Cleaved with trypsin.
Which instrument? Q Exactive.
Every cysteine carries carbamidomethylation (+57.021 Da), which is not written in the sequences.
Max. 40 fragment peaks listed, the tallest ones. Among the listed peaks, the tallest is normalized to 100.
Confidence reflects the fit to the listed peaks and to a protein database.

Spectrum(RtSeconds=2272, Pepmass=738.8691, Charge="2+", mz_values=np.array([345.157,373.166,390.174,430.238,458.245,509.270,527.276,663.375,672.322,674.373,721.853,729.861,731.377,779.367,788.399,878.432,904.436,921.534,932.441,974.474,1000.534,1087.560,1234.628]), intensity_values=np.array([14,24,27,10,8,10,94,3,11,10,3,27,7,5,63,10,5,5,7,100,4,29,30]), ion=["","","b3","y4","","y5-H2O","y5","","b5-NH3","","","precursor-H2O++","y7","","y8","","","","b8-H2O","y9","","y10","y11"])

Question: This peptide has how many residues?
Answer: The peptide has 13 residues.

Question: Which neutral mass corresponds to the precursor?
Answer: A neutral mass of 1475.724 Da follows from (m/z − 1.00728) × 2.

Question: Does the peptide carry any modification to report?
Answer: None to report.

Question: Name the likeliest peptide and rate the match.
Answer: QNFIWGGFPGPEK 99%